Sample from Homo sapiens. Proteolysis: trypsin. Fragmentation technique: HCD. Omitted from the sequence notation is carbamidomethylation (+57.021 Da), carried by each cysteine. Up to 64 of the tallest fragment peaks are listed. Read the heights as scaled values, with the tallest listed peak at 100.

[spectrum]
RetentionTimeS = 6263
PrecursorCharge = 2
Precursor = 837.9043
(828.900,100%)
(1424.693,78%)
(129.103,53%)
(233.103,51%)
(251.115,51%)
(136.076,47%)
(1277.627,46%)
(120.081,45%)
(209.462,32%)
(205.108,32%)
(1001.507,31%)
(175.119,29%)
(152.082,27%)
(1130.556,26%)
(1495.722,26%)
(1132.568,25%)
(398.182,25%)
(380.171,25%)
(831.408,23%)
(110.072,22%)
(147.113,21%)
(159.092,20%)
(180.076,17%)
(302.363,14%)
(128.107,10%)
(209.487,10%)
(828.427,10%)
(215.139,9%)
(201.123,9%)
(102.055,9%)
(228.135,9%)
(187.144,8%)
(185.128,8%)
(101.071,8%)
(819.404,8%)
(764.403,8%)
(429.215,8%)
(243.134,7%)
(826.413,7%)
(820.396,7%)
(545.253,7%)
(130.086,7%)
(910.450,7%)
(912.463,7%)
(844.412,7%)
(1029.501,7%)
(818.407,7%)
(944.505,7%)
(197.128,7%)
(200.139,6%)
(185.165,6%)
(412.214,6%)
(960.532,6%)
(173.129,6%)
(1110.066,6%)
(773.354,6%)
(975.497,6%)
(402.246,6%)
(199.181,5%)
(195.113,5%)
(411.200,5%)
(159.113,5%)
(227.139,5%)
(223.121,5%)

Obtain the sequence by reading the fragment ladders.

Precursor record: m/z 837.9043 | charge 2+ | neutral mass 1673.794 Da.

The y series is read from the C-terminus and starts from water plus a proton (19.018):
y1 175.119: +156.101 = R
y3 402.246: +227.127 = a gap that fits A + R, or L/I + N, or Q + V (order open)
y? 831.408: +429.162 = residues left unassigned
y? 944.505: +113.097 = L/I
y? 1001.507: +57.002 = G
y? 1130.556: +129.049 = E
y? 1277.627: +147.071 = F
y? 1424.693: +147.066 = F
y? 1495.722: +71.029 = A
Going from the last y ion to the whole peptide (MH+): 179.08 = H with the terminal +42.01

b ladder, starting at 1.007 for a proton, read from the N-terminus:
b1 180.076: +179.069 = H with the terminal +42.01
b2 251.115: +71.039 = A
b3 398.182: +147.067 = F
b4 545.253: +147.071 = F

Reading, N- to C-terminus: (ac)-HAFFEGL<429.162><227.127>R (unresolved stretches are given as masses). I and L are not distinguished.

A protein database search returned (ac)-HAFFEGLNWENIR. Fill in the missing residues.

429.162 = NWE (calculated 429.165)
227.127 = NI (calculated 227.127)
Whole peptide: calculated 1673.795 Da, measured 1673.794.

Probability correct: 0.99
Ion assignments:
immonium E 102.06
immonium H 110.07
immonium F 120.08
a1 152.08
immonium W 159.09
y1 175.12
b1 180.08
int LN-CO 200.14
a2 223.12
int LN 228.14
b2-H2O 233.10
b2 251.12
b3-H2O 380.17
b3 398.18
y3 402.25
b4 545.25
precursor-H2O++ 828.90
y6 831.41
y7 944.51
y8 1001.51
y9 1130.56
y10 1277.63
y11 1424.69
y12 1495.72